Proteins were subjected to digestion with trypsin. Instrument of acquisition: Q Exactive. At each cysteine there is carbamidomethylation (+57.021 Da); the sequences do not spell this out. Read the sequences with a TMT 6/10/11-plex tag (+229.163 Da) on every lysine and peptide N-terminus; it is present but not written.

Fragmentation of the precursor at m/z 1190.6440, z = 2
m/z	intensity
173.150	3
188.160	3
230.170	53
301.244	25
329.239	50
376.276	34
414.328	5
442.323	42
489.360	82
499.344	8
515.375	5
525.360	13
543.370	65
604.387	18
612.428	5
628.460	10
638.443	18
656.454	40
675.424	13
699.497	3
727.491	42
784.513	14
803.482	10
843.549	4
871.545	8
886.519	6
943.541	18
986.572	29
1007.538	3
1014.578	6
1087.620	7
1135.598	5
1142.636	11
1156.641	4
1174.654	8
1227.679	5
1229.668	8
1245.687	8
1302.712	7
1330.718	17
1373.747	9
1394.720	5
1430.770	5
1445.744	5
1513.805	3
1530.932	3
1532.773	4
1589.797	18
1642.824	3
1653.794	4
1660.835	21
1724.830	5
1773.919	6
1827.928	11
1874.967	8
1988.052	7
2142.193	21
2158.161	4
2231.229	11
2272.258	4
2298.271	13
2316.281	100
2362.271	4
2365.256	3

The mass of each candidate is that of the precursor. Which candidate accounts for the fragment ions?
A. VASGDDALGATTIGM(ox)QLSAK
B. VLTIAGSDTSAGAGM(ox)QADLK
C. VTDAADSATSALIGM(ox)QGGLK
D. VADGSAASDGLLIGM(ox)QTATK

B. Ion matches (b and y): 2 for A, 24 for B, 4 for C and 2 for D.

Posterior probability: 99%
Ion assignments: 230.170 [tag ion] | 301.244 [a1] | 329.239 [b1] | 376.276 [y1] | 414.328 [a2] | 442.323 [b2] | 489.360 [y2] | 515.375 [a3] | 525.360 [b3-18] | 543.370 [b3] | 604.387 [y3] | 628.460 [a4] | 638.443 [b4-18] | 656.454 [b4] | 675.424 [y4] | 699.497 [a5] | 727.491 [b5] | 784.513 [b6] | 803.482 [y5] | 843.549 [a7] | 871.545 [b7] | 886.519 [y6-64] | 943.541 [y7-64] | 986.572 [b8] | 1007.538 [y7] | 1014.578 [y8-64] | 1087.620 [b9] | 1135.598 [y9] | 1142.636 [y10-64] | 1156.641 [b10-18] | 1174.654 [b10] | 1227.679 [b11-18] | 1229.668 [y11-64] | 1245.687 [b11] | 1302.712 [b12] | 1330.718 [y12-64] | 1373.747 [b13] | 1394.720 [y12] | 1430.770 [b14] | 1445.744 [y13-64] | 1513.805 [b15-64] | 1532.773 [y14-64] | 1589.797 [y15-64] | 1653.794 [y15] | 1660.835 [y16-64] | 1724.830 [y16] | 1773.919 [y17-64] | 1827.928 [b18-64] | 1874.967 [y18-64] | 1988.052 [y19-64]